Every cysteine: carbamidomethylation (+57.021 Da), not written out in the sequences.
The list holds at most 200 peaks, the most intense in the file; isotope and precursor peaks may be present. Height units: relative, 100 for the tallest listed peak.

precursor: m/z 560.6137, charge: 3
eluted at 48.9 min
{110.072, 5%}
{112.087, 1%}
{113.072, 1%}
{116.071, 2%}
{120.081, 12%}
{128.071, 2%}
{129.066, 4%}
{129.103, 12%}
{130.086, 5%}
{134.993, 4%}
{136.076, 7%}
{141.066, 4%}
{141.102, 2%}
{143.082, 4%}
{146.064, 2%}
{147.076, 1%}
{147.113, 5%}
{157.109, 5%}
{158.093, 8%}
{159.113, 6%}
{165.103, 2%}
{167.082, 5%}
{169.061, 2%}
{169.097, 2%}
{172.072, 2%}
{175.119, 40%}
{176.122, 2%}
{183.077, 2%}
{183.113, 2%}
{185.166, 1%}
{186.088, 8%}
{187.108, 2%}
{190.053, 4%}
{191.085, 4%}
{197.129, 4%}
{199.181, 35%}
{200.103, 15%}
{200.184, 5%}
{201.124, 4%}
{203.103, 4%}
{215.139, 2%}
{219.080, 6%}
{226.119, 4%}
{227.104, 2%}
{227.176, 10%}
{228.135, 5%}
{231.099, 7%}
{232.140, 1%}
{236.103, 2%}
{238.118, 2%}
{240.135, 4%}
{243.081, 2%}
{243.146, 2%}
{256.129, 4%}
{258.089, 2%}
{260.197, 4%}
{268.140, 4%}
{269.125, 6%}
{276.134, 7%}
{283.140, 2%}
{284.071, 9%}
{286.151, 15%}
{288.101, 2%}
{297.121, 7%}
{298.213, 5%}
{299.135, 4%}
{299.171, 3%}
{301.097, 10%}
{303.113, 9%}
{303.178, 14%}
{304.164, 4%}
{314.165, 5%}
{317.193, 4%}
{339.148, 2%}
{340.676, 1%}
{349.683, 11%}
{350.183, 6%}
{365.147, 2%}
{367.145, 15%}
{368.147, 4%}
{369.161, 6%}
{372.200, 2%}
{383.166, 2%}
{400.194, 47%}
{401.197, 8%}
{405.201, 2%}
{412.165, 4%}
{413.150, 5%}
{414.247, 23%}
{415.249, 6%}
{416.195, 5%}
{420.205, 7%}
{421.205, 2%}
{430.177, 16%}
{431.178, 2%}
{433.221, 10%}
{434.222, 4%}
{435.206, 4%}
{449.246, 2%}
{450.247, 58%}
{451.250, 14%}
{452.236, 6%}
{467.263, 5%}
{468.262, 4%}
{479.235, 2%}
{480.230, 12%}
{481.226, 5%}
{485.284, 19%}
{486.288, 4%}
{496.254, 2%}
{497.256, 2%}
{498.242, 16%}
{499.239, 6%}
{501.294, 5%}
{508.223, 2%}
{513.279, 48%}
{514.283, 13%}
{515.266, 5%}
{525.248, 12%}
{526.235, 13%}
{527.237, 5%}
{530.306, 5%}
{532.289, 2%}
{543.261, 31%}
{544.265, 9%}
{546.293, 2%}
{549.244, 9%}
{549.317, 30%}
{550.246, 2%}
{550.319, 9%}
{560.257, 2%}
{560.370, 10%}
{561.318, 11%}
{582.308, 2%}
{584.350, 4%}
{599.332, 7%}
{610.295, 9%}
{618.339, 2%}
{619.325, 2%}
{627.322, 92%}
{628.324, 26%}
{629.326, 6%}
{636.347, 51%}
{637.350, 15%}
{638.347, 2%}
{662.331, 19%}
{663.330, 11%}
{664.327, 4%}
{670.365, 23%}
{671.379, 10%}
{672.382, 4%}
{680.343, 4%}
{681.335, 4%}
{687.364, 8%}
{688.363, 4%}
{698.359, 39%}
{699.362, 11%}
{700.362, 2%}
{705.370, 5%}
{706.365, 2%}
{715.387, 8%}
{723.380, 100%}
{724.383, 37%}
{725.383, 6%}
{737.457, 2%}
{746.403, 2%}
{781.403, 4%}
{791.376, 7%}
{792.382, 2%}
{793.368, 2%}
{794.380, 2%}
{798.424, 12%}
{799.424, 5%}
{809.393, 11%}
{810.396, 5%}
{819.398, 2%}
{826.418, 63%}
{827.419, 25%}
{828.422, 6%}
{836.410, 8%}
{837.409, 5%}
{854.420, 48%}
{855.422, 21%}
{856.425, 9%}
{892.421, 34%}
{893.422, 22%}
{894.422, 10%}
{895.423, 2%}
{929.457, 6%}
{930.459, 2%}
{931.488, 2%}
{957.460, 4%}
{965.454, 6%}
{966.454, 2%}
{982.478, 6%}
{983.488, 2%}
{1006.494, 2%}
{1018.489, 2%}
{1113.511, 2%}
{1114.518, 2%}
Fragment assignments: 175.119 = y1, 303.178 = y2, 450.247 = y3, 549.317 = y4, 636.347 = y5, 723.380 = y6, 854.420 = y7, 982.478 = y8, 286.151 = b2, 400.194 = b3, 513.279 = b4, 627.322 = b5, 314.165 = b5++, 698.359 = b6, 349.683 = b6++, 826.418 = b7, 957.460 = b8, 479.235 = b8++, 157.109 = y1-H2O, 158.093 = y1-NH3, 433.221 = y3-NH3, 532.289 = y4-NH3, 618.339 = y5-H2O, 619.325 = y5-NH3, 705.370 = y6-H2O, 836.410 = y7-H2O, 965.454 = y8-NH3, 268.140 = b2-H2O, 269.125 = b2-NH3, 383.166 = b3-NH3, 496.254 = b4-NH3, 610.295 = b5-NH3, 680.343 = b6-H2O, 681.335 = b6-NH3, 340.676 = b6-H2O++, 809.393 = b7-NH3, 405.201 = b7-NH3++, 1113.511 = b10-H2O, 372.200 = a3, 485.284 = a4, 670.365 = a6, 798.424 = a7, 159.113 = int SV-CO, 169.097 = int SV-H2O, 186.088 = int NA, 187.108 = int SV, 191.085 = int MS-CO, 200.103 = int AQ, 219.080 = int MS, 228.135 = int NL, 276.134 = int FQ, 299.171 = int LNA, 112.087 = immonium R-NH3, 120.081 = immonium F, 176.122 = y1 iso1, 350.183 = b6++ iso1, 401.197 = b3 iso1, 434.222 = y3-NH3 iso1, 451.250 = y3 iso1, 486.288 = a4 iso1, 514.283 = b4 iso1, 550.319 = y4 iso1, 628.324 = b5 iso1, 629.326 = b5 iso2, 637.350 = y5 iso1, 699.362 = b6 iso1, 700.362 = b6 iso2, 724.383 = y6 iso1, 725.383 = y6 iso2, 799.424 = a7 iso1, 810.396 = b7-NH3 iso1, 827.419 = b7 iso1, 828.422 = b7 iso2, 837.409 = y7-H2O iso1, 855.422 = y7 iso1, 856.425 = y7 iso2, 966.454 = y8-NH3 iso1, 983.488 = y8 iso1, 1114.518 = b10-H2O iso1
Peptide: RENLNAQMSSVFQR
Confidence in the match: very strong
Modified residues: none; Elemental formula: C69H114N24O23S; Mass error: -1.0 ppm; Matched intensity: 62%; Protein match: Exportin-4 (XPO4, Q9C0E2); Position in protein: 212-225; Species: Homo sapiens; Measured neutral mass: 1678.819 Da; Residues the ladder does not order: R1-E2

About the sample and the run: Source organism: Homo sapiens. Protein digestion was performed with trypsin. Method used for fragmentation: HCD.